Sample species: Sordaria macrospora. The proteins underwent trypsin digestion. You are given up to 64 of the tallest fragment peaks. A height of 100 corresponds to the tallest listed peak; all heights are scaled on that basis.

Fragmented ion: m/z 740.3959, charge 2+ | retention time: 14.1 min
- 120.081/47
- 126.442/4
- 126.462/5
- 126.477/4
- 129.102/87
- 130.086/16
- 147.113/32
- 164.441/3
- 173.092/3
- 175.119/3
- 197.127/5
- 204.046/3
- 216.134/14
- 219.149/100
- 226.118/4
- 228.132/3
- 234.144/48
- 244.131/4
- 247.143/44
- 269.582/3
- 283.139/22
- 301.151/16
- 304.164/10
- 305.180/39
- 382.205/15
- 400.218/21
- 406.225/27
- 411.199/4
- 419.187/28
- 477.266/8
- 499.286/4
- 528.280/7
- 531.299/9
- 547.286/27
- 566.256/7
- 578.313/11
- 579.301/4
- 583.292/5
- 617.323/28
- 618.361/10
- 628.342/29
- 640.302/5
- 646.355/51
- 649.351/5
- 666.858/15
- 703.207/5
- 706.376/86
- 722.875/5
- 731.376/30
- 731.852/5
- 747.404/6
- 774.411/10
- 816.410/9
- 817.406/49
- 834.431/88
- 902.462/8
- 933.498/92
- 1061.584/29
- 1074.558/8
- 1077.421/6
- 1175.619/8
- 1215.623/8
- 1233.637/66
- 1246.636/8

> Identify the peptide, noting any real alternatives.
{"FVGDKVQGATATASK": 0.99}

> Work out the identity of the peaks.
m/z 120.081: immonium F
m/z 129.102: y1-H2O
m/z 130.086: y1-NH3
m/z 147.113: y1
m/z 173.092: internal AT
m/z 216.134: y2-H2O
m/z 219.149: a2
m/z 228.132: internal VQ
m/z 234.144: y2
m/z 247.143: b2
m/z 301.151: internal GDK
m/z 304.164: b3
m/z 305.180: y3
m/z 400.218: internal VGDK
m/z 406.225: y4
m/z 419.187: b4
m/z 477.266: y5
m/z 531.299: y11++
m/z 547.286: b5
m/z 578.313: y6
m/z 579.301: b12-H2O++
m/z 617.323: y13++
m/z 618.361: a6
m/z 628.342: b6-H2O
m/z 646.355: b6
m/z 649.351: y7
m/z 666.858: y14++
m/z 706.376: y8
m/z 774.411: b7
m/z 816.410: y9-H2O
m/z 817.406: y9-NH3
m/z 834.431: y9
m/z 902.462: b9
m/z 933.498: y10
m/z 1061.584: y11
m/z 1074.558: b11
m/z 1215.623: y13-H2O
m/z 1233.637: y13
m/z 1246.636: b13

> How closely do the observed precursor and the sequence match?
We calculate m/z 740.3937, so the error is +2.9 ppm.

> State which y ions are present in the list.
y1, y2, y3, y4, y5, y6, y7, y8, y9, y10, y11, y13 and y14.